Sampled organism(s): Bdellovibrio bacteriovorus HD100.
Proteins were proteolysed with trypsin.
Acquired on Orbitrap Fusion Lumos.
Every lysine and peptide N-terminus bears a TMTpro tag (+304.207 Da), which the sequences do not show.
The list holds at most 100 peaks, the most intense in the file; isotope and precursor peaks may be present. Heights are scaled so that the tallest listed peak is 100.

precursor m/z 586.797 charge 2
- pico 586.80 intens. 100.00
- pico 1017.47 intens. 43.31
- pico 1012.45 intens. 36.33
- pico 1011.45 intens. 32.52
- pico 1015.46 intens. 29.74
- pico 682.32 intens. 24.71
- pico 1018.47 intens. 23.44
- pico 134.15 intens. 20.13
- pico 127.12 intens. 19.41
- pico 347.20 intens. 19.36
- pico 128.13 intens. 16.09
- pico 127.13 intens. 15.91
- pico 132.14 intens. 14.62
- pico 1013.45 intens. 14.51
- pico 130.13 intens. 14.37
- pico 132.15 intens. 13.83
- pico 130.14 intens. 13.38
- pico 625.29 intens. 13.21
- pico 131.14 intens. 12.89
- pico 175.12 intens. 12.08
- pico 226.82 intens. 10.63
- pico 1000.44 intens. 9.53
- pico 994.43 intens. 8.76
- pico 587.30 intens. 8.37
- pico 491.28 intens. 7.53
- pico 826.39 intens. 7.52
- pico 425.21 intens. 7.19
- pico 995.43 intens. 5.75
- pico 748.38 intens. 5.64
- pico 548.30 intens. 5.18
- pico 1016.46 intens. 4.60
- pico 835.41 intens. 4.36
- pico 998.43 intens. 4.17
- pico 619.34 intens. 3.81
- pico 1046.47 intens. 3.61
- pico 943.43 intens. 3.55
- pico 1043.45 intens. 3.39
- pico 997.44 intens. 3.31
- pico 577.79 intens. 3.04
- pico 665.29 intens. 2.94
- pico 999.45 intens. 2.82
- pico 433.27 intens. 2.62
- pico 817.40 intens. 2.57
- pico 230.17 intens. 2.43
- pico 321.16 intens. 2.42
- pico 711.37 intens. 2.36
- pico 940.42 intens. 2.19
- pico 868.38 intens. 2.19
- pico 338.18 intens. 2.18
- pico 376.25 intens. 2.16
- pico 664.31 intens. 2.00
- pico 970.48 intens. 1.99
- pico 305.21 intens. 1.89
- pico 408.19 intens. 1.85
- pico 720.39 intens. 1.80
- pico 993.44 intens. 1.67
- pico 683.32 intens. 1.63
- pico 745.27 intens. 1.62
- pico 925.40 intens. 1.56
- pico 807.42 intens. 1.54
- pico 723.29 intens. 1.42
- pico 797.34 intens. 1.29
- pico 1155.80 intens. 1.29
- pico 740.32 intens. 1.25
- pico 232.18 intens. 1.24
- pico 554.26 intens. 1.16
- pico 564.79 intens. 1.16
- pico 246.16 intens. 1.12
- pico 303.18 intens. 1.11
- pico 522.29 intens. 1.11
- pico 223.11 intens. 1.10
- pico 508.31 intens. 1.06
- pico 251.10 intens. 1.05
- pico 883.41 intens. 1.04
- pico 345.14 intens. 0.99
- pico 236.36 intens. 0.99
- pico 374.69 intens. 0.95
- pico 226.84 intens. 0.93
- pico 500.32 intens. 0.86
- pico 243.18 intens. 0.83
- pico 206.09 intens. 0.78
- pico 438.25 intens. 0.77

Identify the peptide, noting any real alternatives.
ADQESYR
P(correct): 99%

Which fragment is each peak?
586.80	precursor++
682.32	y5+
134.15	reporter ion
127.12	reporter ion
128.13	reporter ion
127.13	reporter ion
132.14	reporter ion
130.13	reporter ion
132.15	reporter ion
130.14	reporter ion
131.14	reporter ion
175.12	y1+
587.30	precursor++ iso1
491.28	b2+
425.21	y3+
748.38	b4+
835.41	b5+
619.34	b3+
577.79	precursor-H2O++
665.29	y5-NH3+
817.40	b5-H2O+
321.16	y2-NH3+
338.18	y2+
376.25	b1+
664.31	y5-H2O+
305.21	cleaved tag
408.19	y3-NH3+
720.39	a4+
683.32	y5+ iso1
807.42	a5+
797.34	y6+
554.26	y4+
345.14	int. QES
Probably mixed in: QDYDTAR, 2+, precursor 586.80. Ions: y2+ 246.16, y3+ 347.20, b2+ 548.30, y5+ 625.29, b3+ 711.37, y6+ 740.32, b4+ 826.39